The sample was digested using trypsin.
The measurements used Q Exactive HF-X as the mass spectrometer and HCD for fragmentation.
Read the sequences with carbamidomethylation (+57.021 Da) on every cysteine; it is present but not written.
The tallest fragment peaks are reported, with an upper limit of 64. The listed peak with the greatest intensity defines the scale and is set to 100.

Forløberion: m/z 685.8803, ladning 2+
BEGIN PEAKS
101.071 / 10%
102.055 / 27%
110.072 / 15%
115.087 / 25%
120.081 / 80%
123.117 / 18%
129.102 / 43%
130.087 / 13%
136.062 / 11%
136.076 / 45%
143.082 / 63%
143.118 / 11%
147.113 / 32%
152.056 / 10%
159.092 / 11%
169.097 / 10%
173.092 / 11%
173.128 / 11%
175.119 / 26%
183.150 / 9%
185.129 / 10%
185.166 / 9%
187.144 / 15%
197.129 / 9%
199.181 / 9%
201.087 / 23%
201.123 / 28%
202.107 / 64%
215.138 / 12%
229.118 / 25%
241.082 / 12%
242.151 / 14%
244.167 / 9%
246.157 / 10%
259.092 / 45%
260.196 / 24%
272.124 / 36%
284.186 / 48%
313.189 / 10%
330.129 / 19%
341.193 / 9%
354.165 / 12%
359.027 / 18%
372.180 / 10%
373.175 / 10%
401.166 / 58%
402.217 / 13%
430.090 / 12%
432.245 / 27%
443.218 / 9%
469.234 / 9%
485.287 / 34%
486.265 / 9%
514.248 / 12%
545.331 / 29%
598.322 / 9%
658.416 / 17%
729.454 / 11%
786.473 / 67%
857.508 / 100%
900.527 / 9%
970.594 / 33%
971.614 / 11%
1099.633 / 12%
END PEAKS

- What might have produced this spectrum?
  AAEEIAGAILGDLK, 0.99

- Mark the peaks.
  Imm-E 102.055, a2 115.087, y1-H2O 129.102, y1-NH3 130.087, b2 143.082, y1 147.113, IAG internal 242.151, y2 260.196, b3 272.124, IAGA internal 313.189, AEE internal 330.129, a4 373.175, b4 401.166, y4 432.245, b5 514.248, y5 545.331, y6 658.416, y7 729.454, y8 786.473, y9 857.508, y10 970.594, y11 1099.633

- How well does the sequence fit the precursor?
  The deviation from the calculated m/z of 685.8799 is +0.5 ppm.

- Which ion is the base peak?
  That peak, m/z 857.508, is y9: the last 9 residues (AGAILGDLK), charge 1+.

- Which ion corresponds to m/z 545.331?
  The ion y5 gives the peak at m/z 545.331; it corresponds to the last 5 residues (LGDLK), charge 1+.